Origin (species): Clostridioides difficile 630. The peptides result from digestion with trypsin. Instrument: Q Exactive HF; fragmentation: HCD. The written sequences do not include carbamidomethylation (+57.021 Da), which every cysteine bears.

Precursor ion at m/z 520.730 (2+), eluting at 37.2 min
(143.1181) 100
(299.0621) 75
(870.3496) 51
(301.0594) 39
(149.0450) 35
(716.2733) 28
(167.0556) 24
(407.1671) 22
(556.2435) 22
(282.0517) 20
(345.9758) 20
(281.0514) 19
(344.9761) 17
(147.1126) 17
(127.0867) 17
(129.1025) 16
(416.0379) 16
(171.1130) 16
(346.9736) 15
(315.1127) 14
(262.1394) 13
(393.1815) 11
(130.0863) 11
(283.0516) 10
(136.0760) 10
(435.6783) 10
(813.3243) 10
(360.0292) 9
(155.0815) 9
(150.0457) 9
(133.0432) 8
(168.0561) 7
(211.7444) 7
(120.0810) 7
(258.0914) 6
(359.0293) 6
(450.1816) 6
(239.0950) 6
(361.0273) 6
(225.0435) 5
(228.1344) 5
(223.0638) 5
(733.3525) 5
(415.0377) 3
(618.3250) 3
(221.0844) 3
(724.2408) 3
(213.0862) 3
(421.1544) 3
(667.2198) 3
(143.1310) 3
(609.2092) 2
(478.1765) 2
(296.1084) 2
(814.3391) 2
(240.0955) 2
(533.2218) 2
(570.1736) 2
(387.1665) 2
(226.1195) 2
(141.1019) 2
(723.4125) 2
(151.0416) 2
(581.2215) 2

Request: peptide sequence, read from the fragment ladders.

The precursor appears at m/z 520.730 with charge 2+; its neutral mass is 1039.445 Da.

Here is the y series, read from the C-terminus and starting from water plus a proton (19.018):
y1 147.1126: +128.0948 = K
y2 262.1394: +115.0268 = D
y3 393.1815: +131.0421 = M
y4 556.2435: +163.0620 = Y
y5 716.2733: +160.0298 = C(+57.02)
y6 813.3243: +97.0510 = P
y7 870.3496: +57.0253 = G
MH+ exceeds the last y ion by 170.10, corresponding to a gap, perhaps A + V, or G + L/I

b series, N-terminal residue first, counted from a proton (1.007):
b2 171.1130: +170.1057 = a gap, perhaps A + V, or G + L/I
b3 228.1344: +57.0214 = G

What the steps support is [170.1057 Da]GPCYMDK; they leave the rest open.

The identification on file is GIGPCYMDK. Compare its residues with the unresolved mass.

170.1057 = GI (calculated 170.106)
The peptide's calculated mass is 1039.447 Da.

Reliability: high
Explained peaks:
y1: 147.11
y2: 262.14
y3: 393.18
y4: 556.24
y5: 716.27
y6: 813.32
y6 2+: 407.17
y7: 870.35
y7 2+: 435.68
b2: 171.11
b3: 228.13
y1-H2O: 129.10
y1-NH3: 130.09
a2: 143.12
internal GPC: 315.11
internal PCY: 421.15
internal GPCY: 478.18
internal PCYMD: 667.22
immonium C(cam): 133.04
immonium Y: 136.08